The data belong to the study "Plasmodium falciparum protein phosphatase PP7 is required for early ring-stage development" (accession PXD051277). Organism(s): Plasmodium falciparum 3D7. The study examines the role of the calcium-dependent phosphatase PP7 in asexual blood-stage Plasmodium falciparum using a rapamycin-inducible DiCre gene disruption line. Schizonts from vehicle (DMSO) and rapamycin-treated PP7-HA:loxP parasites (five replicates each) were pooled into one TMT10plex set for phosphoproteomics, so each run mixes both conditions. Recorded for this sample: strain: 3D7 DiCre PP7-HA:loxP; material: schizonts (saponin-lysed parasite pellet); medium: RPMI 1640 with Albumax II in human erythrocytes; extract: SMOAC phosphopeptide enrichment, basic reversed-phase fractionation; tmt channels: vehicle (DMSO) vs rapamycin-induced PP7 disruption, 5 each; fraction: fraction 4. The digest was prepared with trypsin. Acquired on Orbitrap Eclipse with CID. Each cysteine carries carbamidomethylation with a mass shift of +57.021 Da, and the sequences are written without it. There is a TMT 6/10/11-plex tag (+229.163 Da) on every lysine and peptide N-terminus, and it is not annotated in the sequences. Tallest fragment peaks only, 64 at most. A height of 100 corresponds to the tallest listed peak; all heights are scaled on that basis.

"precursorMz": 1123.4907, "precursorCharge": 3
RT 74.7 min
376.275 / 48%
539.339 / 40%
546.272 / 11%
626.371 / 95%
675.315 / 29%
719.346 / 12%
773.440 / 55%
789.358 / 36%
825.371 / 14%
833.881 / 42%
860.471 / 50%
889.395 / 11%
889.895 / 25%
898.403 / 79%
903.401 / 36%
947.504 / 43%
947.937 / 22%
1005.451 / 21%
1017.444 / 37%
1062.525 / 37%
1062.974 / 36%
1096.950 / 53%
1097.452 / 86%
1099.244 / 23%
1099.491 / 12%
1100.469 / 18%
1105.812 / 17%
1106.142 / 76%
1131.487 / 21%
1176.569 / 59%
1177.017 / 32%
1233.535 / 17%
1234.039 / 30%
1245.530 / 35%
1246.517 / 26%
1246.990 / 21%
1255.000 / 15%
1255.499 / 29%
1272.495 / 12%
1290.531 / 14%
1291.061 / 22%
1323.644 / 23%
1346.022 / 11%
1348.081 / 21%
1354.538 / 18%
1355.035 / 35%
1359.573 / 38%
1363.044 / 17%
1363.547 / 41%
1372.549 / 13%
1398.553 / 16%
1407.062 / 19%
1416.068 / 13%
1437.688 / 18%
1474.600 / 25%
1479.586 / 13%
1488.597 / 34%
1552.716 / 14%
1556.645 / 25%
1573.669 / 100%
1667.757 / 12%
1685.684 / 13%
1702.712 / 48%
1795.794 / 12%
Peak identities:
376.275 y1 +K
539.339 y2 +Y
626.371 y3 +S
773.440 y4 +F
860.471 y5 +S
947.504 y6 +S
1062.525 y7 +D
1176.569 y8 +N
1323.644 y9 +F
1437.688 y10 +N
719.346 y10^2
1552.716 y11 +D
833.881 y12^2 +N
1795.794 y13 +E
898.403 y13^2
947.937 y14^2 +V
1005.451 y15^2 +D
1233.535 y19^2
546.272 b3 +DSN
675.315 b4 +E
789.358 b5 +N
903.401 b6 +N
1017.444 b7 +N
1131.487 b8 +N
1245.530 b9 +N
1359.573 b10 +N
1474.600 b11 +D
1573.669 b12 +V
1702.712 b13 +E
825.371 y12-NH3^2
889.395 y13-H2O^2
889.895 y13-NH3^2
1556.645 b12-NH3
1685.684 b13-NH3
1234.039 y19^2+i
Likeliest peptide: DSNENNNNNNDVENDNFNDSSFSYK
Chance of being right: 99%
PTMs: only the fixed ones
Theoretical neutral mass: 3367.4503 Da
Mass error: -0.0 ppm
Explained intensity: 62%
Cleavages seen: 22 of 24
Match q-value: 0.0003
Protein: Polyadenylate-binding protein-interacting protein 1, putative (PF3D7_1107300, Q8IIS9)
Location: 1161-1185
Observed mass: 3367.450 Da